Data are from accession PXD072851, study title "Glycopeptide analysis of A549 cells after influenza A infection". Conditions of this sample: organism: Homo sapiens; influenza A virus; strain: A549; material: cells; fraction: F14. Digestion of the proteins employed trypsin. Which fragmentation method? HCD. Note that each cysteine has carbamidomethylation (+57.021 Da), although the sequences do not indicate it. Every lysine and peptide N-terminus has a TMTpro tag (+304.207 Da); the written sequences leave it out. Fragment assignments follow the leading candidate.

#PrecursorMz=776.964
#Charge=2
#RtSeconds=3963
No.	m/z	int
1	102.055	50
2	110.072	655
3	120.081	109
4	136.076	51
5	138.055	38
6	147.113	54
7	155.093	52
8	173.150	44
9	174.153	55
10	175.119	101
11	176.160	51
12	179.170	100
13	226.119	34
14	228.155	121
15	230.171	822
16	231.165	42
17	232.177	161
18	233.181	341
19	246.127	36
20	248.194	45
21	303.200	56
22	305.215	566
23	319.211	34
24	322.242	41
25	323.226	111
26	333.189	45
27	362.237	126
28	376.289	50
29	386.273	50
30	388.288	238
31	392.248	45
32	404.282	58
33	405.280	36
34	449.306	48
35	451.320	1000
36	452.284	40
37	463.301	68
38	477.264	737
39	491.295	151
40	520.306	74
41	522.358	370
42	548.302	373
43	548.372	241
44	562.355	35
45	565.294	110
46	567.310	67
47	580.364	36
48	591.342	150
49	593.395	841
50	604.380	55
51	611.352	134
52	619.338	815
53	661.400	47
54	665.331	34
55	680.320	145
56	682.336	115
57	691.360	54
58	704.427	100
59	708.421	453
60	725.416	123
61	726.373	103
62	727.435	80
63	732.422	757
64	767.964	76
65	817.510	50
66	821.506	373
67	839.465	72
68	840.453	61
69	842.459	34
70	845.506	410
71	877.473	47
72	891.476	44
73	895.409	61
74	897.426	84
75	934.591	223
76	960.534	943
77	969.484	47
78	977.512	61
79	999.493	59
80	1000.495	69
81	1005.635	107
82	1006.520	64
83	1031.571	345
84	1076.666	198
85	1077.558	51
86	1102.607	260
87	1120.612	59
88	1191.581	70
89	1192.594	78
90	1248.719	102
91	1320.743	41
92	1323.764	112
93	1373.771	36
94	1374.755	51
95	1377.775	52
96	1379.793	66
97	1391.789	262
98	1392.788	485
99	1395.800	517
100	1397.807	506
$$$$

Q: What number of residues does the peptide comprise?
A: Residue count: 10.

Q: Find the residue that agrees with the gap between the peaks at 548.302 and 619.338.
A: The gap comes to 71.036. The residue that fits is alanine (A), residue mass 71.037.

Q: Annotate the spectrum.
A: y1 (451.320) | y2 (522.358) | y3 (593.395) | y4 (708.421) | y5 (821.506) | y6 (934.591) | y7 (1005.635) | y8 (1076.666) | b1 (362.237) | b2 (477.264) | b3 (548.302) | b4 (619.338) | b5 (732.422) | b6 (845.506) | b7 (960.534) | b8 (1031.571) | b9 (1102.607) | a3 (520.306) | a4 (591.342) | a5 (704.427) | a6 (817.510) | precursor-H2O(2+) (767.964) | whole tag (305.215)

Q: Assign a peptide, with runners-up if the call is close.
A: GDAALLDAAK
Estimated probability: 99%

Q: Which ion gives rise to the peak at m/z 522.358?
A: What appears at m/z 522.358 is y2, namely the last 2 residues (AK), charge 1+.

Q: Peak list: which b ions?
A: b1, b2, b3, b4, b5, b6, b7, b8 and b9.